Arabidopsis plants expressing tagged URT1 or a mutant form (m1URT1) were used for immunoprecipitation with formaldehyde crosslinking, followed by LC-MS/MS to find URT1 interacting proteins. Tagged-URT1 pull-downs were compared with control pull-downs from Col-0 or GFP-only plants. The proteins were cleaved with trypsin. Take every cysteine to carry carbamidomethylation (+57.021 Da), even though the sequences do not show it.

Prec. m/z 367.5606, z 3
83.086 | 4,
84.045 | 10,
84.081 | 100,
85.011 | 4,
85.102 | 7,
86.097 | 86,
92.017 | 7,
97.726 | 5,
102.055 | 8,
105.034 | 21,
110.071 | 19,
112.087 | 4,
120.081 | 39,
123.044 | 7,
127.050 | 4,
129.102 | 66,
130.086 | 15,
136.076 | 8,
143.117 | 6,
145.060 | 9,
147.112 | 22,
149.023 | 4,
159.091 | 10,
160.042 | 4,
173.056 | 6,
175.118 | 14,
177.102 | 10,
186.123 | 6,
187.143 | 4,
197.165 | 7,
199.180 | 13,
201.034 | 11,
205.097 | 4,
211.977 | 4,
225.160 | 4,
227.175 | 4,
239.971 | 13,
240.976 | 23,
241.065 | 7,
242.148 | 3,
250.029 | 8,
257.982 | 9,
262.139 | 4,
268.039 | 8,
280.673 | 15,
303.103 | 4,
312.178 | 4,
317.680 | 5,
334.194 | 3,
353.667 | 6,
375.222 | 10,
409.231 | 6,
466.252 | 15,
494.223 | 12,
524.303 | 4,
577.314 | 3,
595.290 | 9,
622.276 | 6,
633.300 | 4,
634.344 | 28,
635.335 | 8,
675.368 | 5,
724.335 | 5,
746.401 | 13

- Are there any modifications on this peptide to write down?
  No, nothing to report.

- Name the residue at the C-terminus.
  That is lysine (K).

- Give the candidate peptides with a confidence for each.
  1. KLIADGKLDK, 0.99

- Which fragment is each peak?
  Imm-K-NH3 84.081; Imm-L/I 86.097; y1-H2O 129.102; y1-NH3 130.086; y1 147.112; b2-NH3 225.160; y2 262.139; y5++ 280.673; y3 375.222; b5-NH3 524.303; y6 675.368; y7 746.401

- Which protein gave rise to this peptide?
  H/ACA ribonucleoprotein complex subunit 4 (CBF5, Q9LD90), residues 382 to 391 (not unique: other genes encoding it, 3).

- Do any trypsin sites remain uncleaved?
  2, C-terminal to K1 and K7.

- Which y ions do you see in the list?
  y1, y2, y3, y5, y6 and y7.